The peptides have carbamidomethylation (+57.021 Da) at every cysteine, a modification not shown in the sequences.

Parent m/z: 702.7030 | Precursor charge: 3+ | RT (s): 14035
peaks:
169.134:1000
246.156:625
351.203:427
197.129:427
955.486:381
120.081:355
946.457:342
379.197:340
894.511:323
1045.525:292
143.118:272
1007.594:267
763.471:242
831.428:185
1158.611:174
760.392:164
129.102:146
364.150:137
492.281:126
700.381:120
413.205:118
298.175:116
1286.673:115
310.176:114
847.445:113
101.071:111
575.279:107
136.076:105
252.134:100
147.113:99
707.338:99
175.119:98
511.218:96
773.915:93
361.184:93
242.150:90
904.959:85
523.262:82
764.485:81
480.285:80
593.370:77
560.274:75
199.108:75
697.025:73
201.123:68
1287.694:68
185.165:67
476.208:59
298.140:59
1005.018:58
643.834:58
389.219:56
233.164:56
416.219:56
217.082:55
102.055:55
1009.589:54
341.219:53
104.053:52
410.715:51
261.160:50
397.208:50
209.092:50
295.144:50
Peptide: PVTDFFLQLVDAGKVDDAR (confidence 0.99)
PTMs: none; Formula: C95H148N24O30; Monoisotopic mass: 2105.0793 Da; From protein: Leucine-rich PPR motif-containing protein, mitochondrial (LRPPRC, P42704); Residues whose order the peaks leave open: G13-K14
Matched peaks:
101.071	immonium Q
120.081	immonium F
169.134	a2
175.119	y1
197.129	b2
201.123	internal-VT
217.082	internal-TD
233.164	internal-FL-CO
242.150	internal-LQ
246.156	y2
261.160	internal-FL
295.144	internal-FF
298.175	b3
341.219	internal-QLV
361.184	y3
364.150	internal-TDF
389.219	internal-FLQ
413.205	b4
416.219	y8++
476.208	y4
511.218	internal-TDFF
523.262	y10++
560.274	b5
575.279	y5
643.834	y12++
697.025	prec-NH3+++
700.381	y13++
707.338	b6
760.392	y7
773.915	y14++
831.428	y8
847.445	y15++
904.959	y16++
946.457	y9
955.486	y17++
1005.018	y18++
1045.525	y10
1158.611	y11
1286.673	y12

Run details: organism=Homo sapiens. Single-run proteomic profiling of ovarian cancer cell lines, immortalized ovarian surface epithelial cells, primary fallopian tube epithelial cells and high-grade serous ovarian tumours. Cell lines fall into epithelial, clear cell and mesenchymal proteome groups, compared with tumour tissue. Conditions of this sample: material: cell line; strain: TOV112DR. Proteins were proteolysed with trypsin. Fragmented using HCD.